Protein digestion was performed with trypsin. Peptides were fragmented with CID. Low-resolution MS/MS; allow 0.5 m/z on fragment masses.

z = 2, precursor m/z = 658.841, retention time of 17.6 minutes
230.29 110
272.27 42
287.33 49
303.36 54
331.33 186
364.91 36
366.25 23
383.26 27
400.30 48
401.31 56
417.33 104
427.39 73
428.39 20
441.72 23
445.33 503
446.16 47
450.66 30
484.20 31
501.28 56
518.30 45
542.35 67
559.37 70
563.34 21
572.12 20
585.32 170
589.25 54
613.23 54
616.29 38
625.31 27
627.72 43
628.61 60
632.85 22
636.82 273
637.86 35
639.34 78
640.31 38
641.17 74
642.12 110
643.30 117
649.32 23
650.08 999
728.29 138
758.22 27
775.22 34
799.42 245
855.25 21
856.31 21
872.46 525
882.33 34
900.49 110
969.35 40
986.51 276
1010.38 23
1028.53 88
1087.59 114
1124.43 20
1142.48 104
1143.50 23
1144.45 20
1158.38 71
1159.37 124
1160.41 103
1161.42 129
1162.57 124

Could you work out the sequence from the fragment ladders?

Precursor m/z 658.841 at 2+ works out to 1315.667 Da neutral mass.

y-ion series, C-terminus onward, starting at 19.018 (water plus a proton):
y 518.30: +499.28 = a gap, not read here
y 589.25: +70.95 = A
y 872.46: +283.21 = a gap that fits P + W (order open)
y 986.51: +114.05 = N
From the end of the y ladder to the whole peptide (MH+): 330.16 = T with the terminal +229.16

The b ladder begins at 1.007 (a proton) and is read from the N-terminus:
b1 331.33: +330.32 = T with the terminal +229.16
b2 445.33: +114.00 = N
b3 542.35: +97.02 = P
b 728.29: +185.94 = a gap that fits W, or A + D, or E + G, or S + V (order open)
b 799.42: +71.13 = A
b 900.49: +101.07 = T
b 1028.53: +128.04 = Q
b 1142.48: +113.95 = N
Last b ion to MH+ minus water: 156.18 = R

Combined: (tmt)-TNP[185.94]ATQNR. These steps give only the mass of each gap.

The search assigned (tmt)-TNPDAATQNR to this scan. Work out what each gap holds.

The gap of 185.94 is DA, calculated 186.064.
Calculated mass 1315.668 Da; observed 1315.667 Da.

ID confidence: 0.99
Peaks accounted for: {"a1": 303.36, "b1": 331.33, "y3-NH3": 400.30, "a2 or y3": 417.33, "b2-H2O": 427.39, "b2": 445.33, "b2 iso1": 446.16, "y4-NH3": 501.28, "y4": 518.30, "b3": 542.35, "y5": 589.25, "b4-H2O": 639.34, "y6-NH3": 643.30, "p-H2O^2": 650.08, "b5": 728.29, "b6": 799.42, "y8": 872.46, "b7": 900.49, "y9": 986.51, "b8": 1028.53, "b9": 1142.48, "b9 iso1": 1143.50}